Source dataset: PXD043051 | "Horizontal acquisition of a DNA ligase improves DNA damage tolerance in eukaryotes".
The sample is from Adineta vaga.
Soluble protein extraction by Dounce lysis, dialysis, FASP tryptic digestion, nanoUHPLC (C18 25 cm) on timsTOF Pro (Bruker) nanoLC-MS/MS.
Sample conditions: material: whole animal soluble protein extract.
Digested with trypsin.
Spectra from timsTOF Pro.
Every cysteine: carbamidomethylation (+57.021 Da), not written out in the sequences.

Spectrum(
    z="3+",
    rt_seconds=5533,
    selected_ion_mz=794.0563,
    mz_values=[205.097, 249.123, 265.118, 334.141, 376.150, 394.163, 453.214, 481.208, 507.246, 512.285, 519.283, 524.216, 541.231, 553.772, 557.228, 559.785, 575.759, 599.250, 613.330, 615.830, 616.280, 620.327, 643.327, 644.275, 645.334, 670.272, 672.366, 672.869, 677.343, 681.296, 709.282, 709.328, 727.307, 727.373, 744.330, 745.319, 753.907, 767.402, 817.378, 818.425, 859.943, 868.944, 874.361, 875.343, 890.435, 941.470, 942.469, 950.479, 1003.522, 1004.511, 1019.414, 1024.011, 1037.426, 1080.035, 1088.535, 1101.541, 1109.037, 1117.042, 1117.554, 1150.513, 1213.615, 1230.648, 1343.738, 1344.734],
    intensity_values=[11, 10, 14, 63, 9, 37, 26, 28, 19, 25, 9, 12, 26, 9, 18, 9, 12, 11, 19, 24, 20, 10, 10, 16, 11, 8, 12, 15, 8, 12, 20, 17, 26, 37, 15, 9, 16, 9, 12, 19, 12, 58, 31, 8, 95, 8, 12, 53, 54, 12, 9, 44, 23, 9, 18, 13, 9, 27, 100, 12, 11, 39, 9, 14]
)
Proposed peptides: {"FGEFYTEYLLNLYNTHIDK": "very strong, 99%"}
Chemical formula: C113H158N24O33
Precursor mass error: +2.0 ppm
Cleavages seen: 15 of 18
Residues the ladder does not order: H16-K19
Fragment matches: 1117.554 y9+ | 890.435 y7+ | 334.141 b3+ | 868.944 y14++ | 1003.522 y8+ | 950.479 y15++ | 1024.011 y16++ | 1230.648 y10+ | 394.163 internal YTE | 727.373 y6+ | 874.361 b7+ | 481.208 b4+ | 1117.042 y18++ | 727.307 b6-H2O+ | 453.214 a4+ | 541.231 internal EFYT | 512.285 y4+ | 615.830 y10++ | 1037.426 b8+ | 616.280 a5+ | 818.425 y13++ | 613.330 y5+ | 507.246 internal TEYL | 1088.535 y17++ | 557.228 internal YTEY | 644.275 b5+ | 753.907 y12++ | 672.869 y11++ isotope | 1344.734 y11+ isotope | 265.118 internal YT | 672.366 y11++ | 1150.513 b9+ | 859.943 y14-H2O++ | 205.097 b2+ | 1213.615 y10-NH3+ | 1343.738 y11+ | 1019.414 b8-H2O+ | 745.319 b6+ | 519.283 internal EYLL | 376.150 internal YTE-H2O | 1080.035 y17-NH3++ | 941.470 y15-H2O++